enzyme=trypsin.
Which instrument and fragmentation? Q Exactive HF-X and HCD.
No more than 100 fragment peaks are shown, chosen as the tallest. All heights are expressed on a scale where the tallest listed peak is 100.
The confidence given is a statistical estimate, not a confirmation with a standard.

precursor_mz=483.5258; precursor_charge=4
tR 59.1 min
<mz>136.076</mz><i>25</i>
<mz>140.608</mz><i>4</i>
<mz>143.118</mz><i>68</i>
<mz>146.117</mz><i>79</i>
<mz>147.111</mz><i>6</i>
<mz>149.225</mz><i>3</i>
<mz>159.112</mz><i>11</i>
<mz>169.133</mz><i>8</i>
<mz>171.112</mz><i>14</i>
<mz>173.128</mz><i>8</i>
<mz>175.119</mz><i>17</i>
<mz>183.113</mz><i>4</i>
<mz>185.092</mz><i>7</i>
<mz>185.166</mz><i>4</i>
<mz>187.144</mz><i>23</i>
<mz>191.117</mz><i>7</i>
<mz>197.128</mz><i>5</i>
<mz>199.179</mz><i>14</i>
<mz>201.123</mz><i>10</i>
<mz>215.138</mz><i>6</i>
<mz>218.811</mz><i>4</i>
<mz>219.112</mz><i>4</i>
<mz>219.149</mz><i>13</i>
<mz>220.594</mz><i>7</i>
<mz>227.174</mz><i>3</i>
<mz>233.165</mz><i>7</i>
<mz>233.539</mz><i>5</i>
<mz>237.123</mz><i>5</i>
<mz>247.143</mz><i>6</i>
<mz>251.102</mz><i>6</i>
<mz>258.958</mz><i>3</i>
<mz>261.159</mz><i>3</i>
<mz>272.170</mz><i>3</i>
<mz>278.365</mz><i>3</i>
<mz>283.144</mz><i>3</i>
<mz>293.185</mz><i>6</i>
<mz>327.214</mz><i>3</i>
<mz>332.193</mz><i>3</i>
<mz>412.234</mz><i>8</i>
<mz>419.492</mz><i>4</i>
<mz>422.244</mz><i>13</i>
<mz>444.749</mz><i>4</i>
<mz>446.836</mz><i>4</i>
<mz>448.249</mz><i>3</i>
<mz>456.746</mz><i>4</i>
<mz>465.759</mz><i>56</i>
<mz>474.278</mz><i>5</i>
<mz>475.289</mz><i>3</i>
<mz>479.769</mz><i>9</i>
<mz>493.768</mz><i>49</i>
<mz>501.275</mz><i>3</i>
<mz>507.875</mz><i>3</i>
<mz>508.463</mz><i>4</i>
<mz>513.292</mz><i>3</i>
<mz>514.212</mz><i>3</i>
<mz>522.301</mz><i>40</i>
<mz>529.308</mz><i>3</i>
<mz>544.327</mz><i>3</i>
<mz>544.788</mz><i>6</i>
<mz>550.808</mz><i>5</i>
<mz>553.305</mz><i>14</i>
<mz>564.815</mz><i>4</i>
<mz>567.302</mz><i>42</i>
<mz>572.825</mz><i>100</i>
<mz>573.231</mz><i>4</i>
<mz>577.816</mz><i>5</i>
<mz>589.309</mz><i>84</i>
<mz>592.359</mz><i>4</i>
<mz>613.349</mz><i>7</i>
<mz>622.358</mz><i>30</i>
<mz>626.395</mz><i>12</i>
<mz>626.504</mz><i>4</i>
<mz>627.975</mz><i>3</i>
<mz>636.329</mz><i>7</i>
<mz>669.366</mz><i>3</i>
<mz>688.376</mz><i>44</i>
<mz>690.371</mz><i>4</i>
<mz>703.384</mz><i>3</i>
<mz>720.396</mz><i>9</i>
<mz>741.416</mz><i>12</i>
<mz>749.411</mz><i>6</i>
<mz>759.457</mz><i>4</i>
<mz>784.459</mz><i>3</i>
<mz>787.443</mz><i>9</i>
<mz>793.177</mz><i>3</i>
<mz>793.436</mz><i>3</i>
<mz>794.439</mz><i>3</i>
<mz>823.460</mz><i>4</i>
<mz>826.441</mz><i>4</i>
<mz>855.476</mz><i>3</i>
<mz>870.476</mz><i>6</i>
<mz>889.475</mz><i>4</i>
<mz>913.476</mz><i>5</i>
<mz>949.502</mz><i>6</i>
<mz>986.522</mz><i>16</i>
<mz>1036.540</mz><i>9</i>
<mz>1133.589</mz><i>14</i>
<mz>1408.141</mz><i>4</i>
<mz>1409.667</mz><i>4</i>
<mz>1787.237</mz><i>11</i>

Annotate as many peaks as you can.
- 572.825: y11++
- 589.309: b5+
- 465.759: y9++
- 688.376: b6+
- 522.301: y10++
- 622.358: y12++
- 175.119: y1+
- 422.244: y8++
- 787.443: b7+
- 720.396: y14-H2O++
- 613.349: y12-H2O++
- 870.476: b8-H2O+
- 474.278: b4+
- 913.476: y9-NH3+
- 444.749: b8++
- 529.308: y5+
- 327.214: b3+
- 513.292: y10-H2O++

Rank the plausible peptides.
RIGFDVVTLSGTRGPLSR
Probability correct: 99%

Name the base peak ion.
Peak at m/z 572.825, assigned y11++: the last 11 residues (TLSGTRGPLSR), charge 2+.